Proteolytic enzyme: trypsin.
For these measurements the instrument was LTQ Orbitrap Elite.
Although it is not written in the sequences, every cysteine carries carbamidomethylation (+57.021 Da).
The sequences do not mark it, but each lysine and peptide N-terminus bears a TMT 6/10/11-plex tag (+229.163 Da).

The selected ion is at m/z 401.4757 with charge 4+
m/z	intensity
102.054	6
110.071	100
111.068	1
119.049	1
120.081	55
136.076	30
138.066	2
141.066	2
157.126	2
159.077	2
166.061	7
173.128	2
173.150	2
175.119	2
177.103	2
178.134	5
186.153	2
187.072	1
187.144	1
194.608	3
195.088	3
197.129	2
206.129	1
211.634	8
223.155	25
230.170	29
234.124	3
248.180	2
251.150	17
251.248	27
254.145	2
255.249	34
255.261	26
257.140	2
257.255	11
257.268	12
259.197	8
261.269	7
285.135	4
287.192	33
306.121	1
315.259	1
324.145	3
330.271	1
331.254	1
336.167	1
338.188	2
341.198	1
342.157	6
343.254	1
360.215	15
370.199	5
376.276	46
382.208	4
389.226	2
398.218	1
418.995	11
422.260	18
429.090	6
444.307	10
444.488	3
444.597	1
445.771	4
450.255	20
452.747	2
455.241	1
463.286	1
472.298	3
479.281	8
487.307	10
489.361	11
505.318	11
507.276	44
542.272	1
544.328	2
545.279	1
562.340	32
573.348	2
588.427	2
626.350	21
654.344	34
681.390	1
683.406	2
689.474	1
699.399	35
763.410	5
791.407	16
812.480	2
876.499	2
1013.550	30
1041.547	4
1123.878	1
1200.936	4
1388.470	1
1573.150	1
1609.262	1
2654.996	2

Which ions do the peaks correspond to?
376.276 = y1 +K, 505.318 = y2 +E, 562.340 = y3 +G, 699.399 = y4 +H, 812.480 = y5 +L, 287.192 = b1 +G, 450.255 = b2 +Y, 507.276 = b3 +G, 654.344 = b4 +F, 791.407 = b5 +H, 452.747 = b6++ +L, 1041.547 = b7 +H, 487.307 = y2-H2O, 544.328 = y3-H2O, 681.390 = y4-H2O, 341.198 = y4-H2O++, 259.197 = a1, 422.260 = a2, 479.281 = a3, 626.350 = a4, 763.410 = a5, 1013.550 = a7, 159.077 = int(GE-CO), 187.072 = int(GE), 195.088 = int(HG), 223.155 = int(HL-CO), 251.150 = int(HL), 257.140 = int(FH-CO), 285.135 = int(FH), 342.157 = int(GFH), 398.218 = int(FHL), 455.241 = int(GFHL), 102.054 = immonium E, 110.071 = immonium H, 120.081 = immonium F, 136.076 = immonium Y, 230.170 = intact tag

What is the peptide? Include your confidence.
GYGFHLHGEK
Certainty: 99%

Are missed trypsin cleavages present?
There are none.

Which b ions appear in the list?
b1, b2, b3, b4, b5, b6 and b7.

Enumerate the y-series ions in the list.
y1, y2, y3, y4 and y5.